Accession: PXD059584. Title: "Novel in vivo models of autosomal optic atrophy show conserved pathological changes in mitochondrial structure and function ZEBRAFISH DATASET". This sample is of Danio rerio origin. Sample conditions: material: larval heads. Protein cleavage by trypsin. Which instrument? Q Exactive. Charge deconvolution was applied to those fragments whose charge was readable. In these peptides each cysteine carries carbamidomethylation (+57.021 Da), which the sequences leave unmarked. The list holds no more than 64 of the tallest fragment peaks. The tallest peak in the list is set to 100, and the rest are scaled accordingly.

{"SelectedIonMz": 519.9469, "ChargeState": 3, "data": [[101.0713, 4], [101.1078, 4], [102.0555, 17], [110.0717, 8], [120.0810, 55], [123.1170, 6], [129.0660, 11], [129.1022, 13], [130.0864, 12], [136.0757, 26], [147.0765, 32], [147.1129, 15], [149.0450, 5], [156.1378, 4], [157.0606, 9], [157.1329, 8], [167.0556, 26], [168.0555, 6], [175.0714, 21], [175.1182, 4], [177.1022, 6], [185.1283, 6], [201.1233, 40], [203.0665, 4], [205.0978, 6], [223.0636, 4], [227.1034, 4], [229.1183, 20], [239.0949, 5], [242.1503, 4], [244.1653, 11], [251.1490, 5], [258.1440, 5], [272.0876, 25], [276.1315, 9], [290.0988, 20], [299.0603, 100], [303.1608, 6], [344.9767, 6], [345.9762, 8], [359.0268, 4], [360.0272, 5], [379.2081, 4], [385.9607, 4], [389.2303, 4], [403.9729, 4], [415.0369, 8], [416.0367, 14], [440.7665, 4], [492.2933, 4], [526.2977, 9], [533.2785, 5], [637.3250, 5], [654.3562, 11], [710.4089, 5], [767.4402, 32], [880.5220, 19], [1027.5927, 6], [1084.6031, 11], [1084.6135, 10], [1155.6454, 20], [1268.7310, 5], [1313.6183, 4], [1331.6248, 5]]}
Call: SSDLAGFILQHLEK - 0.99
PTMs: none | Theoretical neutral mass: 1556.8199 Da | Precursor mass error: -0.6 ppm | Bond coverage: 10 of 13 | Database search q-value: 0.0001 | Stretches of unproven order: H11-E13
Labelled peaks: Imm-Q 101.0713; Imm-K 101.1078; Imm-E 102.0555; Imm-H 110.0717; Imm-F 120.0810; int. AG 129.0660; y1-H2O 129.1022; y1-NH3 130.0864; a2 147.0765; y1 147.1129; b2-H2O 157.0606; int. LA-CO 157.1329; b2 175.0714; int. GF-CO 177.1022; int. LA 185.1283; int. DL-CO 201.1233; int. SD 203.0665; int. GF 205.0978; int. DL 229.1183; int. LQ 242.1503; int. HL 251.1490; y2-H2O 258.1440; b3-H2O 272.0876; int. AGF 276.1315; b3 290.0988; int. LQH 379.2081; y7++ 440.7665; int. ILQH 492.2933; y4 526.2977; y5-NH3 637.3250; y5 654.3562; y6 767.4402; y7 880.5220; y8 1027.5927; y9 1084.6135; y10 1155.6454; y11 1268.7310